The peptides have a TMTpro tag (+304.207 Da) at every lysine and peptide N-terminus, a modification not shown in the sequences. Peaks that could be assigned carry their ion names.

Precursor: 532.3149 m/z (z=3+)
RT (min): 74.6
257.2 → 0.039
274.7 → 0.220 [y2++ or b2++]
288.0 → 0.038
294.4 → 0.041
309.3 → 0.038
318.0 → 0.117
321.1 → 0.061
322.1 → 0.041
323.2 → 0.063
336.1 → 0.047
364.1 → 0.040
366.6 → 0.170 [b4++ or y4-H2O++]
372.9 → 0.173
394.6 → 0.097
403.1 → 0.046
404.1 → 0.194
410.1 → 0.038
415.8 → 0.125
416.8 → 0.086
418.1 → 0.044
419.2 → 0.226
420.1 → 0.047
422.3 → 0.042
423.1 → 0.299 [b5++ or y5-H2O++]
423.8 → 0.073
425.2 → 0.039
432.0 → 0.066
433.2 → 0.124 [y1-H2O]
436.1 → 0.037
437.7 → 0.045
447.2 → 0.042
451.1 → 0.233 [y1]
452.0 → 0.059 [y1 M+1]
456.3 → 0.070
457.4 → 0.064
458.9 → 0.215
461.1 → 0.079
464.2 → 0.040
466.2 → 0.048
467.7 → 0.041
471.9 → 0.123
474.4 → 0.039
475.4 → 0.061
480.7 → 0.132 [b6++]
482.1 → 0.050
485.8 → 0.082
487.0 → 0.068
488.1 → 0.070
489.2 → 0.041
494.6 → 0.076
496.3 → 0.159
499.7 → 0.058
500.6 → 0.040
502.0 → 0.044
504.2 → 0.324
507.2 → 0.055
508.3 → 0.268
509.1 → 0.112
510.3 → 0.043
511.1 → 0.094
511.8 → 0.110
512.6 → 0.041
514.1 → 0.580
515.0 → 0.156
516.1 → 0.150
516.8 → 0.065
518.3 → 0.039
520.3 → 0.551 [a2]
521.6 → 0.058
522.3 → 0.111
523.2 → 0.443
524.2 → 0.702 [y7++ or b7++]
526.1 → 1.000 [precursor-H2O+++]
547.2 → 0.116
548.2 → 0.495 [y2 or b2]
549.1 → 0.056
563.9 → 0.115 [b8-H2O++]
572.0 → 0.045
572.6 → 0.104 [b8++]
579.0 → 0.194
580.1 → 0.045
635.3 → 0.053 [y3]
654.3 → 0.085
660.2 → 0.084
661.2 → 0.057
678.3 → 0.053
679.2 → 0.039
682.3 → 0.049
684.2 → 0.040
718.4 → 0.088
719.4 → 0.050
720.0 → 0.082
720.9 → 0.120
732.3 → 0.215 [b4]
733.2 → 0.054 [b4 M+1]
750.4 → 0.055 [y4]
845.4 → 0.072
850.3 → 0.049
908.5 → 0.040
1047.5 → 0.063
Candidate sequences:
- DQLALDSPK, probability 99%
Modifications: only the fixed ones; Precursor mass error: +0.3 ppm; Intensity explained: 38%; Bond coverage: 4 of 8; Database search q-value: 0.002; From protein: Large ribosomal subunit protein eL18 (RPL18, Q07020); Location: 124-132

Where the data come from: This one is from Homo sapiens. Recorded for this sample: strain: THP-1; material: cells, anti-FLAG immunoprecipitate; treatment: anti-FLAG pull-down; mixed bait: parental, FLAG-KANSL2, FLAG-KANSL3, FLAG-KAT8. Enzyme used for proteolysis: trypsin. The measurements used Orbitrap Fusion Lumos as the mass spectrometer and CID for fragmentation. Fragments were measured at unit resolution, so match them within 0.5 m/z.